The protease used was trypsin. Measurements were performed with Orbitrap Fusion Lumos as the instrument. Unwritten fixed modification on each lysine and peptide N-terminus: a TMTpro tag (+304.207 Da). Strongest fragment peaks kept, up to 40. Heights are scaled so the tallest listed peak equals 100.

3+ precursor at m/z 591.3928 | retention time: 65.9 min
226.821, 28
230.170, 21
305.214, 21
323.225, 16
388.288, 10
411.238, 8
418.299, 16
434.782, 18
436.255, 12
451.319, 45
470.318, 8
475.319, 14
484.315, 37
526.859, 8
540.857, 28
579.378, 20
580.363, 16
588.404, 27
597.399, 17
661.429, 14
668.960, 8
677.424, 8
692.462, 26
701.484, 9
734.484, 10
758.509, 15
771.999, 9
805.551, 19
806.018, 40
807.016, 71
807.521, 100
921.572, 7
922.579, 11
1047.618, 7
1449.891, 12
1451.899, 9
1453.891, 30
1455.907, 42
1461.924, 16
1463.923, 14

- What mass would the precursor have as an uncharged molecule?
  The expression (m/z − 1.00728) × 3 evaluates to 1771.157 Da.

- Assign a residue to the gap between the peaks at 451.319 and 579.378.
  The difference is 128.059, which corresponds to glutamine (Q), residue mass 128.059.

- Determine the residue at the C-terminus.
  K, lysine.

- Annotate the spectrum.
  y1 +K 451.32
y2 +Q 579.38
y3 +L 692.46
y4 +I 805.55
y6^2 +KV 668.96
b1 +M 436.26
b2^2 +K 434.78
b3^2 +V 484.32
b4^2 +I 540.86
b5^2 +L 597.40
b6^2 +Q 661.43
whole tag 305.21

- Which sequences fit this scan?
  #1 MKVILQK 99%

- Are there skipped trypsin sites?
  Yes, 1: after K2.

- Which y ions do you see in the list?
  y1, y2, y3, y4 and y6.